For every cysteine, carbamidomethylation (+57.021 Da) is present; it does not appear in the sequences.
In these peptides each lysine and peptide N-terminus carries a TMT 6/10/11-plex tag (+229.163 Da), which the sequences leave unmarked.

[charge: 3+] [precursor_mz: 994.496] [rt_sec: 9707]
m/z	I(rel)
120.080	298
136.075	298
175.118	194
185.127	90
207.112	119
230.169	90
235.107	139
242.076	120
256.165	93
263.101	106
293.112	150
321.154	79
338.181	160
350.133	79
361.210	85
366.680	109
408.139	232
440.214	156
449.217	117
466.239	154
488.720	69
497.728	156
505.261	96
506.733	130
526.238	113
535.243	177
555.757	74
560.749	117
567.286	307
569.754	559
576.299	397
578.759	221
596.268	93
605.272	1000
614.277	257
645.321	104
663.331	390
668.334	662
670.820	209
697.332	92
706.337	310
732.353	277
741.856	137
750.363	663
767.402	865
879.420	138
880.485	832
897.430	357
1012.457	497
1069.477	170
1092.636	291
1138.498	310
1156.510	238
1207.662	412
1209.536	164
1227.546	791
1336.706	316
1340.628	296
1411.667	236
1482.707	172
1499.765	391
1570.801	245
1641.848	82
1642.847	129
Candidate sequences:
#1 MGSASSFDGSALAAYEDVLIVTTQYR	99%
Calculated mass: 2980.4691 Da
Share of listed intensity explained: 75%
Bond coverage: 23 of 25
Measured neutral mass: 2980.466 Da
Fragment annotation: 175.118 is y1; 338.181 is y2; 466.239 is y3; 567.286 is y4; 668.334 is y5; 767.402 is y6; 880.485 is y7; 1092.636 is y9; 1207.662 is y10; 1336.706 is y11; 1499.765 is y12; 1570.801 is y13; 1641.848 is y14; 361.210 is b1; 505.261 is b3; 576.299 is b4; 663.331 is b5; 750.363 is b6; 897.430 is b7; 1012.457 is b8; 1069.477 is b9; 1156.510 is b10; 1227.546 is b11; 1340.628 is b12; 1411.667 is b13; 1482.707 is b14; 321.154 is y2-NH3; 449.217 is y3-NH3; 645.321 is b5-H2O; 732.353 is b6-H2O; 879.420 is b7-H2O; 1138.498 is b10-H2O; 1209.536 is b11-H2O; 185.127 is internal-AL; 207.112 is internal-SF-CO; 235.107 is internal-SF; 256.165 is internal-ALA; 263.101 is internal-FD; 293.112 is internal-YE; 350.133 is internal-SFD; 408.139 is internal-YED; 120.080 is imm F; 136.075 is imm Y; 230.169 is cleaved tag; 1642.847 is y14 13C

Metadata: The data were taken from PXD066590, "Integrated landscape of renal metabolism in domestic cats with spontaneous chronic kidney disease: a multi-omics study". The sample was taken from Felis catus. Sample details: material: kidney cortex. The protease here was trypsin. MS instrument: Orbitrap Fusion Lumos.